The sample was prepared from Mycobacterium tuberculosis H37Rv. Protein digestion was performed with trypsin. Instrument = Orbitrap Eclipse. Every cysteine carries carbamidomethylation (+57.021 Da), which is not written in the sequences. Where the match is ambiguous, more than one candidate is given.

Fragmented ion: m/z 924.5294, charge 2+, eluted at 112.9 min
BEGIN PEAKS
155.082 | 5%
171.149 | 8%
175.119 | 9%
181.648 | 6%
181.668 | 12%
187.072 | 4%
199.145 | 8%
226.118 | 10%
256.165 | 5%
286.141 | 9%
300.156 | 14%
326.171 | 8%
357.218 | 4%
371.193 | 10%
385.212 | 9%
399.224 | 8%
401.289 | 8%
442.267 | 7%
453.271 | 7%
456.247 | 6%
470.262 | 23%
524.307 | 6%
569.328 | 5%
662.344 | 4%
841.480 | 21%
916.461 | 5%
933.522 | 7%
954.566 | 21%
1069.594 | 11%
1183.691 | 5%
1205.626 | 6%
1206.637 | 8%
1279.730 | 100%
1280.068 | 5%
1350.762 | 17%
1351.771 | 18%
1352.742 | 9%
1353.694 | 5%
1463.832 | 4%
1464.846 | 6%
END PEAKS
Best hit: VVGELAPLDLPEVDLLR - confident
Modified residues: none; Precursor error: +2.1 ppm; Matched intensity: 68%; Bonds covered: 10 of 16; Protein match: Lipid II isoglutaminyl synthase (glutamine-hydrolyzing) subunit GatD (cobQ2, I6XI14); Residues: 208-224; Observed mass: 1847.044 Da; Stretches of unproven order: P7-L8, P11-D14
Matched peaks: a2 = 171.149 | y1 = 175.119 | internal-GE = 187.072 | b2 = 199.145 | b3 = 256.165 | internal-VGE = 286.141 | internal-GEL = 300.156 | internal-PLD = 326.171 | internal-GELA = 371.193 | b4 = 385.212 | internal-VGEL = 399.224 | y3 = 401.289 | b6 = 569.328 | y7 = 841.480 | y8 = 954.566 | y9 = 1069.594 | y11 = 1279.730 | y12 = 1350.762 | y12 13C = 1351.771 | y13 = 1463.832 | y13 13C = 1464.846